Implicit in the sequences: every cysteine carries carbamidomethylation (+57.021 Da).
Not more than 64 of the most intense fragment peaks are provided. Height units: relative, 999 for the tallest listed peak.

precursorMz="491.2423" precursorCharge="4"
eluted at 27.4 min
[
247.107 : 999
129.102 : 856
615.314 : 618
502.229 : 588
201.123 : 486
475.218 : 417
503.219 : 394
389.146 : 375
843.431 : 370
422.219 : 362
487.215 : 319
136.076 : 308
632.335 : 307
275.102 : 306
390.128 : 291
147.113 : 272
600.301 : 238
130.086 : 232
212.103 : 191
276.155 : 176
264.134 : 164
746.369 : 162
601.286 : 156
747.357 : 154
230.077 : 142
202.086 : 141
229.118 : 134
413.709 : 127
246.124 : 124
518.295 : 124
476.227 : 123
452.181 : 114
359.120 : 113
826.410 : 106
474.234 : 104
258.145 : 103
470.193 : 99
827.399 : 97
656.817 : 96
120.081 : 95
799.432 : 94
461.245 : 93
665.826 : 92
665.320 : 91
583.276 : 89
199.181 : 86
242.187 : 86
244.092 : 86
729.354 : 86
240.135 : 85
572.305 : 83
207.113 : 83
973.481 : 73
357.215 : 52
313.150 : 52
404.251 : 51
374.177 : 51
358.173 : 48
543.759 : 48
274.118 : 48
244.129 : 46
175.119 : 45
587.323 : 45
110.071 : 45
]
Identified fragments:
- y1-H2O, 129.102
- y1-NH3, 130.086
- Y immonium, 136.076
- y1, 147.113
- DI-CO internal, 201.123
- PN internal, 212.103
- DI internal, 229.118
- DN internal, 230.077
- IK internal, 242.187
- NE internal, 244.092
- KD internal, 244.129
- y2-H2O, 258.145
- a2, 264.134
- b2-H2O, 274.118
- b2-NH3, 275.102
- y2, 276.155
- IKD internal, 357.215
- KDN internal, 358.173
- DNE internal, 359.120
- b3-H2O, 389.146
- b3-NH3, 390.128
- y3, 404.251
- y7-NH3^2, 413.709
- y7^2, 422.219
- KDNE internal, 487.215
- b4-H2O, 502.229
- b4-NH3, 503.219
- y4, 518.295
- y9^2, 543.759
- y10^2, 601.286
- b5-H2O, 615.314
- y5, 632.335
- b11-H2O^2, 656.817
- y11^2, 665.320
- b11^2, 665.826
- y6-NH3, 729.354
- y6, 746.369
- y7-NH3, 826.410
- y14-NH3^2, 827.399
- y7, 843.431
Call: QYDIIKDNEPNNNKEK
Estimated confidence: firm, 99%
Mods: none | Calculated monoisotopic mass: 1960.9490 Da | Intensity explained: 71% | Cleavages seen: 10 of 15 | Order not fixed by the main ion series: Q1-I5, N8-E9

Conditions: The origin of the sample is Homo sapiens. The digest was prepared with trypsin. Tandem mass spectra were obtained by HCD.